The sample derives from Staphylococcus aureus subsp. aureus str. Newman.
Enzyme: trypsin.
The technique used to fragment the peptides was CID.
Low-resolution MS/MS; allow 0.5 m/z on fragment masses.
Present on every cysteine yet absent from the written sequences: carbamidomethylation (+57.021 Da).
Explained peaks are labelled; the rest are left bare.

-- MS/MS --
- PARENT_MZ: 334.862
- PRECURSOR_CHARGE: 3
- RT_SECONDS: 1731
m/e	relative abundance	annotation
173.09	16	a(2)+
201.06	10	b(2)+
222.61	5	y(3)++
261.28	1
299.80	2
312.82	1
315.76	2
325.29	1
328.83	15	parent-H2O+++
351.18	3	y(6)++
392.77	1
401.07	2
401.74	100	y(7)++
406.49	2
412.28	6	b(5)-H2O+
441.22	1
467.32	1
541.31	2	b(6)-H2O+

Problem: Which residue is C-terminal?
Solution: Arginine, symbol R.

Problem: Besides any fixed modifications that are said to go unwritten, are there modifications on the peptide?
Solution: No, there is none to report.

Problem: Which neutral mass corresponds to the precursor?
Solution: 1001.564 Da; that is (m/z − 1.00728) times 3.

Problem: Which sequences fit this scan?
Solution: SITAGELRR - probable, 95%

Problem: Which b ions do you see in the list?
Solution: b2.

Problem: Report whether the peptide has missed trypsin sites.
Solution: Yes: after R8 (1 in all).